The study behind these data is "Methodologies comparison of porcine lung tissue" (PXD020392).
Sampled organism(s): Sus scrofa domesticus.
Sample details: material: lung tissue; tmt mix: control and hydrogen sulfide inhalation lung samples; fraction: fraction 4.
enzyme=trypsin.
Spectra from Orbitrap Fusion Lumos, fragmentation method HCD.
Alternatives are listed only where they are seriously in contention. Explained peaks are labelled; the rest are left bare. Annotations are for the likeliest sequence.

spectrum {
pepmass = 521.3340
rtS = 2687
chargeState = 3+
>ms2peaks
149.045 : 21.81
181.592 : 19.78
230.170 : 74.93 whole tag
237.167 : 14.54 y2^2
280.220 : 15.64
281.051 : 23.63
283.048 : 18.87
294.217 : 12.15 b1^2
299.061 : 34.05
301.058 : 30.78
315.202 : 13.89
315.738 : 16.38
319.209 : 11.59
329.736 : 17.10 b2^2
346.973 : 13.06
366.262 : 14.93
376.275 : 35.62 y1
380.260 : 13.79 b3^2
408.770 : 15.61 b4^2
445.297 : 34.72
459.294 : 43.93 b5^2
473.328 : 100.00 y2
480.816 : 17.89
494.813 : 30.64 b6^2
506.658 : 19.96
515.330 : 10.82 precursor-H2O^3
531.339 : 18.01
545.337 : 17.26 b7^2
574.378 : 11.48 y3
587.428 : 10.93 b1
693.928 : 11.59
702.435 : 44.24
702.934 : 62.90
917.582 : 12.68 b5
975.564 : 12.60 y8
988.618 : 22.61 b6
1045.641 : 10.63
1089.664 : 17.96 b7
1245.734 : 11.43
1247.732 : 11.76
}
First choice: [+229.1629]-K[+229.1629]ATGTATPK[+229.1629] (confident)
Mods: a TMT 6/10/11-plex tag on the N-terminus, a TMT 6/10/11-plex tag on K1 and a TMT 6/10/11-plex tag on K9
Theoretical neutral mass: 1560.9808 Da
Precursor error: -0.4 ppm
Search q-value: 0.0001
Residues whose order the peaks leave open: none